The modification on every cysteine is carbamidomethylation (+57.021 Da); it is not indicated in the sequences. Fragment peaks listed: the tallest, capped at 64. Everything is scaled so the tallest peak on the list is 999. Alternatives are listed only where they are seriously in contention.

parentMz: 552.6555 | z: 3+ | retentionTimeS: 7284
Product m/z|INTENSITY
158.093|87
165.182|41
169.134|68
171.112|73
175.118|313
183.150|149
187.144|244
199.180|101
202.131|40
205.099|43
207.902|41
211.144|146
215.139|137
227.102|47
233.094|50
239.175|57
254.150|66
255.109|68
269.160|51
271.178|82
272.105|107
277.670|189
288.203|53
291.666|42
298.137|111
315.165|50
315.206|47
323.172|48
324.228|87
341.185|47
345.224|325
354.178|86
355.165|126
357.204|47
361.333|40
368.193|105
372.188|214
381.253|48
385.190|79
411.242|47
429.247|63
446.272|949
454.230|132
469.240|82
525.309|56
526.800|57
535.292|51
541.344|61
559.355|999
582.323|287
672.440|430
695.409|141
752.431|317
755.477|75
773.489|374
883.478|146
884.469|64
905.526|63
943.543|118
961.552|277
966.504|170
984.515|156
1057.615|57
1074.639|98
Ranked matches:
#1 KDQPIIGMTLLTGLR | 99%
Formula: C73H130N20O21S; Calculated mass: 1654.9440 Da; Bond coverage: 12 of 14; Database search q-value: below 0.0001; Species: Cupriavidus metallidurans; Measured neutral mass: 1654.945 Da; Stretches of unproven order: K1-Q3
Annotation:
- y5, 559.355
- y4, 446.272
- y6, 672.440
- y7, 773.489
- y3, 345.224
- b7, 752.431
- y1, 175.118
- b5, 582.323
- y9, 961.552
- int. TL-CO, 187.144
- b3, 372.188
- b9-H2O, 966.504
- b9, 984.515
- int. PI-CO, 183.150
- b8, 883.478
- int. PI, 211.144
- b6, 695.409
- int. TL, 215.139
- int. DQPI, 454.230
- b3-NH3, 355.165
- y9-H2O, 943.543
- y10, 1074.639
- y1-NH3, 158.093
- int. PII, 324.228
- b3-H2O, 354.178
- y2-NH3, 271.178
- b4, 469.240
- y7-H2O, 755.477
- int. IG, 171.112
- y4-NH3, 429.247
- y5-H2O, 541.344
- y10-NH3, 1057.615
- y2, 288.203
- int. MT, 233.094
- b2-NH3, 227.102
- int. MT-CO, 205.099
- b5++, 291.666

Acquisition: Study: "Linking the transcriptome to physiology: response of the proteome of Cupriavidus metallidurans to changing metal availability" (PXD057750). Biological source: Cupriavidus metallidurans CH34. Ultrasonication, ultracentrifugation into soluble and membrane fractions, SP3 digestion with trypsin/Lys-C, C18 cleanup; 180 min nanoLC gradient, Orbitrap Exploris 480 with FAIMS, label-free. Sample details: medium: Tris-buffered mineral salt medium with sodium gluconate. The protein sample was treated with trypsin for digestion. Measured on Orbitrap Exploris 480 (HCD).